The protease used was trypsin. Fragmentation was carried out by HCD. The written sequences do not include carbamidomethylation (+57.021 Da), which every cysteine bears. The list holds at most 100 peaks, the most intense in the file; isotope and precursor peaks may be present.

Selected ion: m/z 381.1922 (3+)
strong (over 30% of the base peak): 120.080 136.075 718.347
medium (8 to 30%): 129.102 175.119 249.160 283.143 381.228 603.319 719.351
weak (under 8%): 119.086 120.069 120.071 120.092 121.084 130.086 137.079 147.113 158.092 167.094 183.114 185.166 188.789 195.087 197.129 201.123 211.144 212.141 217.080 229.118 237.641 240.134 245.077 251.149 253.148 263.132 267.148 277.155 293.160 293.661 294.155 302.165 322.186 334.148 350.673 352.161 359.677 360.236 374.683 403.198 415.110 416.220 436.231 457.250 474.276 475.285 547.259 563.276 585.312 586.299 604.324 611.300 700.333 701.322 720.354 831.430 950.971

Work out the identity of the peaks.
y1 +R: 175.119
y3 +GK: 360.236
y4 +N: 474.276
y4^2+: 237.641
y5 +E: 603.319
y5^2+: 302.165
y6 +D: 718.347
y6^2+: 359.677
y7 +L: 831.430
y7^2+: 416.220
y1-NH3: 158.092
y4-NH3: 457.250
y5-H2O: 585.312
y5-NH3: 586.299
y5-H2O^2+: 293.160
y6-H2O: 700.333
y6-NH3: 701.322
y6-H2O^2+: 350.673
a2: 283.143
LD-CO internal: 201.123
DE-CO internal: 217.080
LD internal: 229.118
DE internal: 245.077
YL-CO internal: 249.160
YL internal: 277.155
immonium F: 120.080
immonium Y: 136.075
immonium F 13C: 121.084
immonium Y 13C: 137.079
y5-H2O^2+ 13C: 293.661
y5 13C: 604.324
y6 13C: 719.351
y6 13C2: 720.354

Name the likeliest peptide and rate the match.
FYLDENGKR [99%]

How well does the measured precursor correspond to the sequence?
The calculated m/z is 381.1927, so the error is -1.4 ppm.

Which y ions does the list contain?
y1, y3, y4, y5, y6 and y7.